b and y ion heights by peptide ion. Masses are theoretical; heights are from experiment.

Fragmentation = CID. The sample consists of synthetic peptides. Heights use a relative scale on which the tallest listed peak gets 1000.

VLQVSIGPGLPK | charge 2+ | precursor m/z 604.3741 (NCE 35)
213.160/30 = b2
244.166/580 = y2
341.218/130 = b3
357.250/70 = y3
440.287/100 = b4
498.298/270 = y10^2+
511.324/250 = y5
527.319/60 = b5
554.840/30 = y11^2+
568.345/390 = y6
640.403/100 = b6
681.429/120 = y7
697.424/160 = b7
768.461/270 = y8
851.499/70 = b9
867.530/180 = y9
964.583/1000 = b10
995.588/80 = y10
1061.635/20 = b11

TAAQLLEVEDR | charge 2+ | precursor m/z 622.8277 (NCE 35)
244.129/70 = b3
290.146/130 = y2
324.153/30 = y5^2+
372.188/140 = b4
380.695/20 = y6^2+
419.188/290 = y3
437.237/40 = y7^2+
485.272/400 = b5
501.267/110 = y8^2+
518.257/420 = y4
536.785/520 = y9^2+
572.304/210 = y10^2+
598.356/420 = b6
647.299/750 = y5
727.398/210 = b7
760.384/1000 = y6
826.467/230 = b8
873.468/860 = y7
955.509/100 = b9
1001.526/180 = y8
1070.536/30 = b10
1072.563/180 = y9

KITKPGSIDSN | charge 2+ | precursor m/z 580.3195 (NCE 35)
220.093/80 = y2
242.186/100 = b2
335.120/40 = y3
343.234/120 = b3
413.263/20 = b8^2+
448.204/40 = y4
459.730/10 = y9^2+
471.329/1000 = b4
514.293/240 = b10^2+
516.272/50 = y10^2+
535.236/30 = y5
568.382/30 = b5
625.403/20 = b6
689.310/890 = y7
712.435/50 = b7
817.405/120 = y8
825.519/180 = b8
918.453/740 = y9
940.546/180 = b9
1027.578/30 = b10
1031.537/490 = y10

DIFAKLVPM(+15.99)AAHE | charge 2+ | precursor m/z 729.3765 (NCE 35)
229.118/30 = b2
285.119/80 = y2
356.156/30 = y3
376.187/160 = b3
427.194/30 = y4
442.221/10 = y8^2+
447.224/130 = b4
506.268/60 = y9^2+
516.283/10 = b9^2+
541.787/180 = y10^2+
551.802/20 = b10^2+
574.229/30 = y5
575.319/100 = b5
587.320/20 = b11^2+
615.321/170 = y11^2+
655.850/640 = b12^2+
671.282/1000 = y6
688.403/270 = b6
770.350/250 = y7
787.471/460 = b7
883.434/330 = y8
884.524/110 = b8
1011.529/130 = y9
1031.559/20 = b9
1082.566/140 = y10
1102.597/20 = b10
1173.634/130 = b11
1229.635/20 = y11
1310.693/20 = b12

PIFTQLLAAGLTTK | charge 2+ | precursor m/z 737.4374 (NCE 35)
211.144/40 = b2
248.160/50 = y2
331.198/20 = y7^2+
349.208/210 = y3
358.213/170 = b3
444.282/40 = y9^2+
459.260/140 = b4
462.292/160 = y4
508.311/20 = y10^2+
519.314/690 = y5
558.835/30 = y11^2+
587.319/290 = b5
590.351/760 = y6
632.369/60 = y12^2+
661.388/1000 = y7
688.911/20 = y13^2+
700.403/560 = b6
774.472/960 = y8
813.487/360 = b7
884.524/360 = b8
887.556/720 = y9
955.561/370 = b9
1012.583/160 = b10
1015.615/360 = y10
1116.662/470 = y11
1125.667/130 = b11
1226.714/60 = b12
1263.731/820 = y12
1327.762/20 = b13
1376.815/20 = y13

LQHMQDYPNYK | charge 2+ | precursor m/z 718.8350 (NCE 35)
242.150/20 = b2
310.176/20 = y2
379.209/100 = b3
424.219/20 = y3
510.249/50 = b4
521.272/240 = y4
564.251/10 = b9^2+
598.264/1000 = y9^2+
638.308/60 = b5
645.782/30 = b10^2+
662.293/30 = y10^2+
684.335/490 = y5
753.335/310 = b6
799.362/90 = y6
916.398/230 = b7
927.421/160 = y7
1013.451/10 = b8
1058.461/220 = y8
1127.494/30 = b9
1195.520/220 = y9
1290.557/40 = b10